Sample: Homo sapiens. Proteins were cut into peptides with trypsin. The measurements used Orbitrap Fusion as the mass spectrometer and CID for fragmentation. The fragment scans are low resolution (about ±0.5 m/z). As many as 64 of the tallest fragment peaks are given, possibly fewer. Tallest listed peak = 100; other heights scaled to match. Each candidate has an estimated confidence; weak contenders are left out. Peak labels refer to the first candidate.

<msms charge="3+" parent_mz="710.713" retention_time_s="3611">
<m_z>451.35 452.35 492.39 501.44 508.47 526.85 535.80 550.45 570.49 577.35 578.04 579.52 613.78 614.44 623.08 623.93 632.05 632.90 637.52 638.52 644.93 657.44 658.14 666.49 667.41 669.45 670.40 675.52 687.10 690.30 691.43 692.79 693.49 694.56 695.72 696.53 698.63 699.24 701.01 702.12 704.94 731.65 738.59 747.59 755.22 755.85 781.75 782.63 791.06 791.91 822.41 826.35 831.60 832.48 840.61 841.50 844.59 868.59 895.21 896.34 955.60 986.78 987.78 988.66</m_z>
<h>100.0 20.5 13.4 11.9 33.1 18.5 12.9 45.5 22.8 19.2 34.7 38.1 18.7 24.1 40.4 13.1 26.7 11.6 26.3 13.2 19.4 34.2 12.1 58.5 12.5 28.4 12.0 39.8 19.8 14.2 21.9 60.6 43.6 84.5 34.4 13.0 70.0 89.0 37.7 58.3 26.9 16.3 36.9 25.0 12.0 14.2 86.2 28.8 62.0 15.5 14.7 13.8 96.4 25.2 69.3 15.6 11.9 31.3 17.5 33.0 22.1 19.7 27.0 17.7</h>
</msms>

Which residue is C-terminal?
Lysine [K].

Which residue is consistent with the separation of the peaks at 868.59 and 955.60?
Taking the difference yields 87.01, in agreement with serine (S), residue mass 87.03.

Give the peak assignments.
y1: 451.35
y2: 550.45
y3: 637.52
y4: 694.56
y6: 868.59
y7: 955.60
y13^2: 731.65
b3: 669.45
b7^2: 501.44
b10^2: 632.05
b11^2: 675.52
b13^2: 747.59
b14^2: 791.06
b15^2: 840.61
p-H2O^3: 704.94
y1 13C: 452.35
y3 13C: 638.52
b3 13C: 670.40
y4 13C: 695.72

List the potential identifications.
(tmtpro)-NIHTGSSSSSSSGSVK(tmtpro)
Assignment confidence: secure

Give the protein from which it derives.
Uncharacterized protein KIAA0232 (KIAA0232, Q92628), residues 345 to 360.